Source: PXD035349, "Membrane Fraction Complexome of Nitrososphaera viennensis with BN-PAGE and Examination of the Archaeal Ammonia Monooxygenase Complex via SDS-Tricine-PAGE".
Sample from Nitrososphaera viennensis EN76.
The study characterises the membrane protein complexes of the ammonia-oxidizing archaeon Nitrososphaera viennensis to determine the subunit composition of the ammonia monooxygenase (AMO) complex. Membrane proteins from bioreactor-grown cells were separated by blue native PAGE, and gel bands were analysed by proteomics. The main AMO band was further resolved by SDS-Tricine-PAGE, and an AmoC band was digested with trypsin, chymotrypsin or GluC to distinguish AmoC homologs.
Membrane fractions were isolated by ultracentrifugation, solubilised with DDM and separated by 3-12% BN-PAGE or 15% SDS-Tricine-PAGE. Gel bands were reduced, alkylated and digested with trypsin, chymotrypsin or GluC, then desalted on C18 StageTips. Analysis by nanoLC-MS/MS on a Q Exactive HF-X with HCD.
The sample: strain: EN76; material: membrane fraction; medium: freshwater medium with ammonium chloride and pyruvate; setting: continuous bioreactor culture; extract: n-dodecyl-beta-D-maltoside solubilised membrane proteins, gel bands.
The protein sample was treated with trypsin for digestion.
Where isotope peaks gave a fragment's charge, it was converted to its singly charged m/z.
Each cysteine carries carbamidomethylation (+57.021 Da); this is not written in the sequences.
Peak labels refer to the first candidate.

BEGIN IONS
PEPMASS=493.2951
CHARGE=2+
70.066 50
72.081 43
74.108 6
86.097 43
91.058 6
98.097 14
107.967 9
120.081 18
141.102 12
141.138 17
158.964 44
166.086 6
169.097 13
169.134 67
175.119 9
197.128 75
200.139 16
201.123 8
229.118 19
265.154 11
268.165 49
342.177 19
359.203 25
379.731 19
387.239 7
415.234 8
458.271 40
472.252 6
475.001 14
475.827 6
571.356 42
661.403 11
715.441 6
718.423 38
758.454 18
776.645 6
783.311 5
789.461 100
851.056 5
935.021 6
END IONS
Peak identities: 175.119 -> y(1); 359.203 -> y(3); 458.271 -> y(4); 571.356 -> y(5); 718.423 -> y(6); 789.461 -> y(7); 197.128 -> b(2); 268.165 -> b(3); 415.234 -> b(4); 342.177 -> y(3)-17; 98.097 -> a(1); 169.134 -> a(2); 387.239 -> a(4); 70.066 -> immonium P; 72.081 -> immonium V; 86.097 -> immonium L/I; 120.081 -> immonium F
Possible identities:
1) [+26.0157]-VAAFIVPSR (85%)
Calculated monoisotopic mass: 984.5757 Da
Precursor error: -0.0 ppm
Intensity explained: 70%
Bond coverage: 6 of 8
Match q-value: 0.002
Protein match: Uncharacterized protein (NVIE_029170, A0A060HPY9)
Position in protein: 39-47
Measured neutral mass: 984.576 Da